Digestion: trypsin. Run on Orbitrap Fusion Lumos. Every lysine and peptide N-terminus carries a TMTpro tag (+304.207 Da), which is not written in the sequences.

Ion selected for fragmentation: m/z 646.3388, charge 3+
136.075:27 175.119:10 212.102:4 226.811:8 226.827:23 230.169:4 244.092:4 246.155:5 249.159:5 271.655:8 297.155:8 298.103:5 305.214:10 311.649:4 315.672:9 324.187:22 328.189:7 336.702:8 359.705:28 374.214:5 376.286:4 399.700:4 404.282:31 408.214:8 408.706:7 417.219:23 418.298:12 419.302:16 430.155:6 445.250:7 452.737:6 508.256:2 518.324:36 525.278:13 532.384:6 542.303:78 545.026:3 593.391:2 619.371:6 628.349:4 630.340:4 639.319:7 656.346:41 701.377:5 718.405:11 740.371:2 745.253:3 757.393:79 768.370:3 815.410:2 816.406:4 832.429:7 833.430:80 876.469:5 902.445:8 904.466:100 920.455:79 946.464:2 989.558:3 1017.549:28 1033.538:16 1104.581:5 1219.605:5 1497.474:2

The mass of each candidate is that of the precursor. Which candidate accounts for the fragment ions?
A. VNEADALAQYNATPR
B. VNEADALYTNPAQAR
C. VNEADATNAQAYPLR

Candidate B.

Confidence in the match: 0.99
Matched peaks: 136.075 -> Imm-Y | 175.119 -> y1 | 212.102 -> internal NP | 244.092 -> internal NE | 246.155 -> y2 | 271.655 -> y5^2 | 297.155 -> internal PAQ | 305.214 -> cleaved tag | 374.214 -> y3 | 376.286 -> a1 | 404.282 -> b1 | 430.155 -> internal NEAD | 445.250 -> y4 | 518.324 -> b2 | 525.278 -> y5-NH3 | 542.303 -> y5 | 619.371 -> a3 | 630.340 -> b3-NH3 | 639.319 -> y6-NH3 | 656.346 -> y6 | 701.377 -> b4-NH3 | 718.405 -> b4 | 740.371 -> y7-NH3 | 757.393 -> y7 | 816.406 -> b5-NH3 | 833.430 -> b5 | 876.469 -> a6 | 902.445 -> y8-H2O | 904.466 -> b6 | 920.455 -> y8 | 989.558 -> a7 | 1017.549 -> b7 | 1033.538 -> y9 | 1104.581 -> y10 | 1219.605 -> y11